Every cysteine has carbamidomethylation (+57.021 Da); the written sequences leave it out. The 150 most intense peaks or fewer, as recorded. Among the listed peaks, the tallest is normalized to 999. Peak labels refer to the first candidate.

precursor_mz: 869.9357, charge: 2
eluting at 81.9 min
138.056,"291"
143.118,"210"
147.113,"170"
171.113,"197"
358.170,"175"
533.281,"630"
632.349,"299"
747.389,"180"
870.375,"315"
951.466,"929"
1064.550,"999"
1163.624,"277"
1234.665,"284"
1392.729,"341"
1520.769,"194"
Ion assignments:
- 533.28: y4
- 632.35: y5 +V
- 747.39: y6 +D
- 951.47: y8 +GF
- 1064.55: y9 +I
- 1163.62: y10 +V
- 1234.67: y11 +A
- 1392.73: y13 +GT
- 1520.77: y15 +GA
- 143.12: int. AV-CO
- 171.11: int. AV
ID: AM(+15.99)GAGTAVIGFDVPFNR
Reliability: very high
Other contenders: n/a
Mods: oxidation on M2
Elemental formula: C77H119N21O23S
Error: +3.5 ppm
Explained intensity: 83%
Bond coverage: 9 of 16
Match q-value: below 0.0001
Observed mass: 1737.857 Da
Order not fixed by the main ion series: A1-M2, G3-A4, G5-T6, G10-F11, P14-R17

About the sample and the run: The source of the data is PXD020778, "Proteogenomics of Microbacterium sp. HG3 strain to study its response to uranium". Sample from Microbacterium sp. Conditions of this sample: strain: HG3. Proteins were cut into peptides with trypsin. The peptides were measured on Q Exactive HF.